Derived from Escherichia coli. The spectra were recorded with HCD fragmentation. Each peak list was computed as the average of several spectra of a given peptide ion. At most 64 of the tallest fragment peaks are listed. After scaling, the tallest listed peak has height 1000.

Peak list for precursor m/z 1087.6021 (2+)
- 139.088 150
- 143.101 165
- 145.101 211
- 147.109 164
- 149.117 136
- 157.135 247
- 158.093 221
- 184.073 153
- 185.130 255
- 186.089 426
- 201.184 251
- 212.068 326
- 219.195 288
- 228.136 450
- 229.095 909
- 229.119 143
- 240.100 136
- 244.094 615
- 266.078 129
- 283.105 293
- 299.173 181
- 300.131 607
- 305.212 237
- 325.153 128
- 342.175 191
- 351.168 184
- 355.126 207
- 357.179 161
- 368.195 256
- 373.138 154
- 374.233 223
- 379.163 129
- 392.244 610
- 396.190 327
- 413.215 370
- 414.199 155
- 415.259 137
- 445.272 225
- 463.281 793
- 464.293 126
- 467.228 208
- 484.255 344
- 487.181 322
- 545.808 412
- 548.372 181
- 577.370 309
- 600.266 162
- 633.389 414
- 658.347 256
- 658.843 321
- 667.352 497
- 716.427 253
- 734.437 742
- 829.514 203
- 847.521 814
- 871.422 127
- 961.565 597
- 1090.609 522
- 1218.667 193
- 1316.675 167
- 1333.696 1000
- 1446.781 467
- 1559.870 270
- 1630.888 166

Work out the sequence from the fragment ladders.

Precursor m/z 1087.6021, charge 2+, neutral mass 2173.190 Da.

The b-ion series, read from the N-terminus, with a start of 1.007 (one proton):
b1 392.244: +391.237 = S with the terminal +304.21
b2 463.281: +71.037 = A
b4 633.389: +170.108 = possibly A + V, or G + L/I
b5 734.437: +101.048 = T
b6 847.521: +113.084 = L/I
b7 961.565: +114.044 = N
b8 1090.609: +129.044 = E
b9 1218.667: +128.058 = Q
b10 1333.696: +115.029 = D
b11 1446.781: +113.085 = L/I
b12 1559.870: +113.089 = L/I
b13 1630.888: +71.018 = A
MH+ less water exceeds the last b ion by 525.30, corresponding to an open gap

Reading, N- to C-terminus: (itraq8)-SA<170.108>TLNEQDLLA<525.30> (unresolved stretches are given as masses). L = Leu or Ile.

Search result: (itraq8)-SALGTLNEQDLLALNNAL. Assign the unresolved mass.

- LG: calculated 170.106, observed 170.108
- LNNAL: calculated 525.291, observed 525.30
Whole peptide: calculated 2173.190 Da, measured 2173.190.

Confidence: secure
Assigned peaks: 392.244 -> b1, 463.281 -> b2, 633.389 -> b4, 734.437 -> b5, 847.521 -> b6, 961.565 -> b7, 1090.609 -> b8, 1218.667 -> b9, 1333.696 -> b10, 1446.781 -> b11, 1559.870 -> b12, 1630.888 -> b13, 185.130 -> y2-H2O, 299.173 -> y3-H2O, 413.215 -> y4-H2O, 414.199 -> y4-NH3, 445.272 -> b2-H2O, 716.427 -> b5-H2O, 829.514 -> b6-H2O, 1316.675 -> b10-NH3, 548.372 -> a3, 300.131 -> int NNA, 342.175 -> int LNN, 355.126 -> int EQD-H2O, 357.179 -> int LNE, 373.138 -> int EQD, 487.181 -> int NEQD, 305.212 -> intact tag